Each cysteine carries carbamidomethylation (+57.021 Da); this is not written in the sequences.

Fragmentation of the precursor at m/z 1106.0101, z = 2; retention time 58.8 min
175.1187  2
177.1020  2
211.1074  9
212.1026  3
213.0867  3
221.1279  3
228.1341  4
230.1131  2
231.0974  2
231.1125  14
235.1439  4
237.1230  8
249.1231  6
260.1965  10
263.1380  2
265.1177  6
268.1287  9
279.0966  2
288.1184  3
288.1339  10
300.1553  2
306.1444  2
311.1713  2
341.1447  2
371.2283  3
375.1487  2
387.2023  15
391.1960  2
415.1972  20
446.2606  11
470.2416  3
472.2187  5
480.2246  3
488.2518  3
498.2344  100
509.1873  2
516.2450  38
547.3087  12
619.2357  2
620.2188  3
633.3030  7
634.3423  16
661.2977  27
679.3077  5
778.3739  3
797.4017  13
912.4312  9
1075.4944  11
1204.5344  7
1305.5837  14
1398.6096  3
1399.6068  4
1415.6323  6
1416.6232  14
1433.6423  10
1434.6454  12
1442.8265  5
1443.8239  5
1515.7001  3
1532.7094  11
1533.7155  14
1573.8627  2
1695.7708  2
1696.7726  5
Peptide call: IN[Ammonia-loss]GFTYVQTEYDYSTGELK
Confidence: 70%
Measured neutral mass: 2210.006 Da
Ion assignments:
b2	211.1074
internal QT-H2O	212.1026
internal TE-H2O	213.0867
internal FT-CO	221.1279
internal VQ	228.1341
internal QT	230.1131
internal TE	231.0974
internal FT-H2O	231.1125
internal YV-CO	235.1439
internal TY-CO	237.1230
internal FT	249.1231
y2	260.1965
internal YV	263.1380
internal TY	265.1177
b3	268.1287
internal YD	279.0966
internal TGE	288.1184
internal GFT-H2O	288.1339
internal GEL	300.1553
internal GFT	306.1444
y3-H2O	371.2283
internal STGE	375.1487
a4	387.2023
internal YVQ	391.1960
b4	415.1972
y4	446.2606
a5	488.2518
b5-H2O	498.2344
internal TEYD	509.1873
b5	516.2450
y5	547.3087
y6	634.3423
b6-H2O	661.2977
b6	679.3077
b7	778.3739
y7	797.4017
y8	912.4312
y9	1075.4944
y10	1204.5344
y11	1305.5837
y12-H2O	1415.6323
y12-NH3	1416.6232
y12	1433.6423
y12 iso1	1434.6454
y13	1532.7094
y13 iso1	1533.7155
y14	1695.7708

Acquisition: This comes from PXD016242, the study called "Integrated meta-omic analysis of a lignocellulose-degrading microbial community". Recorded for this sample: organism: SEM1b microbial consortium (Ruminiclostridium thermocellum, Coprothermobacter proteolyticus, Methanothermobacter thermautotrophicus and others); material: cells from culture; medium: spruce cellulose medium; time: 13 h. The digestion used trypsin. Precursors were fragmented using HCD; instrument: Q Exactive.